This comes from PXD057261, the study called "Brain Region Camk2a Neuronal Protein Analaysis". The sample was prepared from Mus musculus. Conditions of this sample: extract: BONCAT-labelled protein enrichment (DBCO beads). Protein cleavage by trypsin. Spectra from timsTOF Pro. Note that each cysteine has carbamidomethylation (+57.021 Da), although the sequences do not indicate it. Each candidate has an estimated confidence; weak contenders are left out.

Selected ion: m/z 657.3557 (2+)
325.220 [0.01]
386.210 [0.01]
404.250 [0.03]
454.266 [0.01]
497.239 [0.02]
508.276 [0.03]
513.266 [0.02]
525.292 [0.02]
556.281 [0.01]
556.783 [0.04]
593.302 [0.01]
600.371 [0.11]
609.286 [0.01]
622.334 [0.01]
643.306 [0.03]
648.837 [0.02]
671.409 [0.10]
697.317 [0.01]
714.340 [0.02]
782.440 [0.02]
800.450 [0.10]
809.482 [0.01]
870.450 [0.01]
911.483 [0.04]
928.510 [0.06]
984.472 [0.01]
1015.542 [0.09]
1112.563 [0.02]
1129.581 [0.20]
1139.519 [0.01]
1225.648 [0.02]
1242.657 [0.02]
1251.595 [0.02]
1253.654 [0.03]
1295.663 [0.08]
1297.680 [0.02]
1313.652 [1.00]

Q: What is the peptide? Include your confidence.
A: AINSQEAPVKEK - high, 99%

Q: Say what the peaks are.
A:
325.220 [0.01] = ?
386.210 [0.01] = ?
404.250 [0.03] = y3
454.266 [0.01] = internal PVKE
497.239 [0.02] = b5-NH3
508.276 [0.03] = y9(2+)
513.266 [0.02] = ?
525.292 [0.02] = ?
556.281 [0.01] = ?
556.783 [0.04] = y10-NH3(2+)
593.302 [0.01] = ?
600.371 [0.11] = y5
609.286 [0.01] = ?
622.334 [0.01] = ?
643.306 [0.03] = b6
648.837 [0.02] = precursor-NH3(2+)
671.409 [0.10] = y6
697.317 [0.01] = b7-NH3
714.340 [0.02] = b7
782.440 [0.02] = y7-H2O
800.450 [0.10] = y7
809.482 [0.01] = ?
870.450 [0.01] = ?
911.483 [0.04] = y8-NH3
928.510 [0.06] = y8
984.472 [0.01] = ?
1015.542 [0.09] = y9
1112.563 [0.02] = y10-NH3
1129.581 [0.20] = y10
1139.519 [0.01] = ?
1225.648 [0.02] = y11-NH3
1242.657 [0.02] = y11
1251.595 [0.02] = ?
1253.654 [0.03] = ?
1295.663 [0.08] = ?
1297.680 [0.02] = ?
1313.652 [1.00] = ?

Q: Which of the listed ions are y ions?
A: y3, y5, y6, y7, y8, y9, y10 and y11.

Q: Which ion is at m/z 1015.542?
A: The identity of the m/z 1015.542 peak is y9: the last 9 residues (SQEAPVKEK), charge 1+.